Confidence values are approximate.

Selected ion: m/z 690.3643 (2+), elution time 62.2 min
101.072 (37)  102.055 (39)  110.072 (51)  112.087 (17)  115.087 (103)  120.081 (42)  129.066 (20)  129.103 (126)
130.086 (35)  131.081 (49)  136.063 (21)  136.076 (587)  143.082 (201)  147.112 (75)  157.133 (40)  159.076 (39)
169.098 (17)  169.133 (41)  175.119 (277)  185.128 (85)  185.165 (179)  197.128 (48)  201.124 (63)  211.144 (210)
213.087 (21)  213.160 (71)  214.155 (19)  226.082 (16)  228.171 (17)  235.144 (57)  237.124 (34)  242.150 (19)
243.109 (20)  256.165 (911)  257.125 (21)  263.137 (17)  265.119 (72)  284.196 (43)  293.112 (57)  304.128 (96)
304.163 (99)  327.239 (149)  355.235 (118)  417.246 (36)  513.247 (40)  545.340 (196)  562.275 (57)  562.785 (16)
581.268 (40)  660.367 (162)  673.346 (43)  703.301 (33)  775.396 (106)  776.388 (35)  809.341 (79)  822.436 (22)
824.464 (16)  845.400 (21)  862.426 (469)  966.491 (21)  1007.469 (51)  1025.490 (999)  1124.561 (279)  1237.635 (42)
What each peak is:
175.119	y1 +R
304.163	y2 +E
417.246	y3 +L
545.340	y4 +K
660.367	y5 +D
775.396	y6 +D
862.426	y7 +S
1025.490	y8 +Y
513.247	y8++
1124.561	y9 +V
562.785	y9++
1237.635	y10 +L
143.082	b2 +AA
256.165	b3 +L
355.235	b4 +V
845.400	y7-NH3
115.087	a2
228.171	a3
327.239	a4
157.133	internal AL-CO
185.128	internal AL
185.165	internal LV-CO
213.160	internal LV
235.144	internal VY-CO
263.137	internal VY
284.196	internal ALV
102.055	imm(E)
112.087	imm(R-NH3)
136.076	imm(Y)
Peptide call: AALVYSDDKLER [0.99]
Formula: C60H98N16O21
Calculated monoisotopic mass: 1378.7092 Da
Precursor error: +3.5 ppm
Cleavages seen: 10 of 11
Protein match: Atrial natriuretic peptide receptor 3 (NPR3, P17342)
Position in protein: 200-211
Species: Homo sapiens
Measured neutral mass: 1378.714 Da

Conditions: The sample under study is from Homo sapiens. Sample conditions: material: cell line; strain: JHOS4. Protein cleavage by trypsin. MS/MS fragmentation: HCD.